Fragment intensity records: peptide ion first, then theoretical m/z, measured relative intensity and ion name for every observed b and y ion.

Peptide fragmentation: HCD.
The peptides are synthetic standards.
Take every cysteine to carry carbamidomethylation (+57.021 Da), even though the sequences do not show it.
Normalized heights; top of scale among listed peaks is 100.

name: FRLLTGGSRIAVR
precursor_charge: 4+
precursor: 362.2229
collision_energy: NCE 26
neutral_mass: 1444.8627
     Mass   Abund % assignment
  152.592         1      b2^2
  175.119         7        y1
  209.134         1      b3^2
  253.493         1      y7^3
  265.676         1      b4^2
  272.500         1      y8^3
  274.187         2        y2
  304.177        15        b2
  306.182         3      y9^3
  307.708         1      y5^2
  316.200         3      b5^2
  344.711         1      b6^2
  345.224         3        y3
  351.224         4      y6^2
  379.735        19      y7^2
  408.246       100      y8^2
  417.261        24        b3
  433.605         4     y12^3
  458.309         3        y4
  458.770        66      y9^2
  515.312         2     y10^2
  530.345        17        b4
  571.854         1     y11^2
  631.393         1        b5
END

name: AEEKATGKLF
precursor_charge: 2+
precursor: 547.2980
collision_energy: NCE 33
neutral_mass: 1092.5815
     Mass   Abund % assignment
  166.086        48        y1
  201.087       100        b2
  279.170        69        y2
  330.130        17        b3
  382.737        16      y7^2
  407.265        10        y3
  408.217         8      b8^2
  447.258        38      y8^2
  458.225        17        b4
  464.287        19        y4
  464.759        73      b9^2
  511.779        16      y9^2
  529.262        39        b5
  565.334        32        y5
  630.309        26        b6
  636.372        60        y6
  687.331        24        b7
  764.466        37        y7
  815.426        69        b8
  893.509        29        y8
  928.510        14        b9
 1022.552         4        y9
END

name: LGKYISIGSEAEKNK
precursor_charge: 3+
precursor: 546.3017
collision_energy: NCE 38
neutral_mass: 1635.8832
     Mass   Abund % assignment
  147.113        31        y1
  171.113        20        b2
  261.156        73        y2
  295.169         9      y5^2
  299.208        25        b3
  331.697         5      b6^2
  359.690         5      y6^2
  388.239         2      b7^2
  389.251        63        y3
  403.206        18      y7^2
  431.717        23      y8^2
  460.266         2      b9^2
  462.271        66        b4
  488.259         8      y9^2
  518.293        39        y4
  531.775        15     y10^2
  575.355        20        b5
  588.317         9     y11^2
  589.330        79        y5
  662.387        64        b6
  669.849         5     y12^2
  718.373        25        y6
  762.407         5     y14^2
  775.471         5        b7
  805.405        28        y7
  832.493         7        b8
  862.427       100        y8
  919.525         2        b9
  975.511        13        y9
 1062.543        33       y10
 1175.627         8       y11
 1338.690         2       y12
END

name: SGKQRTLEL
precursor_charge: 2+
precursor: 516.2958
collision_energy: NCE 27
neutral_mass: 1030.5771
     Mass   Abund % assignment
  132.102        15        y1
  145.061         2        b2
  261.145         7        y2
  273.156         6        b3
  374.229         2        y3
  386.227        16      b7^2
  401.214         5        b4
  444.269        22      y7^2
  450.749       100      b8^2
  472.780        12      y8^2
  557.315         3        b5
  631.377        12        y5
  658.363         7        b6
  759.436        37        y6
  771.447        25        b7
  887.531         3        y7
  900.490        15        b8
END

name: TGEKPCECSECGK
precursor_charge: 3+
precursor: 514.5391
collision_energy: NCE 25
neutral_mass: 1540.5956
     Mass   Abund % assignment
  159.076        21        b2
  182.586         4      y3^2
  364.165         6        y3
  370.639         5      y6^2
  401.674         4      b7^2
  563.702         9      y9^2
  580.240        22        y5
  627.749        16     y10^2
  692.271        42     y11^2
  720.781       100     y12^2
  740.270        10        y6
  802.340         5        b7
  869.313         6        y7
 1126.396         8        y9
END

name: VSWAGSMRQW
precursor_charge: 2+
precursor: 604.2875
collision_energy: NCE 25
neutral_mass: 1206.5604
     Mass   Abund % assignment
  187.108        15        b2
  205.097         4        y1
  373.187         8        b3
  444.224         9        b4
  489.257        12        y3
  501.246         3        b5
  511.237        35      y8^2
  554.753         7      y9^2
  620.297        12        y4
  707.329        18        y5
  764.351       100        y6
  835.388        78        y7
  875.419         5        b8
 1003.478         4        b9
 1021.467        24        y8
 1108.499        16        y9
END

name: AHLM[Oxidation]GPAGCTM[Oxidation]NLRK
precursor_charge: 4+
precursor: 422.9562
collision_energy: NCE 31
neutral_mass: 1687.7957
     Mass   Abund % assignment
  147.113        15        y1
  209.103        31        b2
  235.115        15      b4^2
  263.626         9      b5^2
  303.214        11        y2
  312.152         3      b6^2
  322.187        41        b3
  339.192         2      y5^2
  388.527        18     y10^3
  389.716        13      y6^2
  416.298         8        y3
  469.223         6        b4
  469.731        22      y7^2
  498.242        74      y8^2
  526.244       100        b5
  530.341        27        y4
  533.760        68      y9^2
  582.287        16     y10^2
  610.797         7     y11^2
  677.376        14        y5
  778.424        21        y6
  995.476         3        y8
END

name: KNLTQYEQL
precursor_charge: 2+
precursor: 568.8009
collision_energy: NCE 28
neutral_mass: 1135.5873
     Mass   Abund % assignment
  132.102        51        y1
  260.160        60        y2
  293.171         4      b5^2
  356.229        36        b3
  374.703         9      b6^2
  389.203        10        y3
  439.224        27      b7^2
  457.277        22        b4
  503.254         9      b8^2
  552.266        11        y4
  585.336        81        b5
  680.325         6        y5
  748.399        80        b6
  781.373         3        y6
  877.441       100        b7
  894.457         8        y7
 1005.500        41        b8
END

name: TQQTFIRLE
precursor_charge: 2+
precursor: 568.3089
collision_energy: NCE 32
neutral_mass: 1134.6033
     Mass   Abund % assignment
  148.060         2        y1
  230.114        58        b2
  261.145         4        y2
  339.203         1      y5^2
  358.172         6        b3
  417.246        22        y3
  438.240         1      b7^2
  453.756         1      y7^2
  459.220         2        b4
  517.785         1      y8^2
  530.330        20        y4
  606.288         1        b5
  677.398        28        y5
  778.446        54        y6
  875.473         2        b7
  906.504       100        y7
 1034.563         1        y8
END